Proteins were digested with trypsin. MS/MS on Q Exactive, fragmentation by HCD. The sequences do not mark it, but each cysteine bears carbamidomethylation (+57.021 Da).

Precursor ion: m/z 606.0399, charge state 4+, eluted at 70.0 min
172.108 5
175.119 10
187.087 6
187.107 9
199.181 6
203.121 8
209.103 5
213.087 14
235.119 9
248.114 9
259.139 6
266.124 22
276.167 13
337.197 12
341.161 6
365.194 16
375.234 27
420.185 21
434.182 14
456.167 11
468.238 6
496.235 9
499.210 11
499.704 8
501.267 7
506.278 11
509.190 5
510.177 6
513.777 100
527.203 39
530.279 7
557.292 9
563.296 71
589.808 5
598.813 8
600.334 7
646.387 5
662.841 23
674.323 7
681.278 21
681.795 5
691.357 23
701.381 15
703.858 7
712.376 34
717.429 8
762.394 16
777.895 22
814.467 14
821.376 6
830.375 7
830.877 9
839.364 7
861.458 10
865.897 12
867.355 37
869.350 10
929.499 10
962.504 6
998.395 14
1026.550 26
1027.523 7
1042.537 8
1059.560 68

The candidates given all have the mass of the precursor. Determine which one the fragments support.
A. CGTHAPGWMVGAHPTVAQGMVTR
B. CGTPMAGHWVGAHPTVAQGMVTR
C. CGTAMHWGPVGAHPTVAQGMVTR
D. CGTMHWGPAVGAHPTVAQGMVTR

A: CGTHAPGWMVGAHPTVAQGMVTR. Matched b and y fragment ions: 25 for A, 19 for B, 19 for C and 19 for D.

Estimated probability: 99%
Assigned peaks: 175.119 = y1, 276.167 = y2, 375.234 = y3, 506.278 = y4, 563.296 = y5, 691.357 = y6, 762.394 = y7, 861.458 = y8, 962.504 = y9, 1059.560 = y10, 530.279 = y10^2, 598.813 = y11^2, 662.841 = y13^2, 712.376 = y14^2, 777.895 = y15^2, 456.167 = b4, 527.203 = b5, 681.278 = b7, 867.355 = b8, 434.182 = b8^2, 998.395 = b9, 499.704 = b9^2, 681.795 = b13^2, 830.375 = b16^2, 865.897 = b17^2, 259.139 = y2-17, 674.323 = y6-17, 1042.537 = y10-17, 589.808 = y11-18^2, 703.858 = y14-17^2, 509.190 = b5-18, 821.376 = b16-18^2, 499.210 = a5, 839.364 = a8, 209.103 = internal HA, 235.119 = internal HP, 266.124 = internal GAH, 341.161 = internal PGW, 365.194 = internal VGAH, 830.877 = b16^2 isotope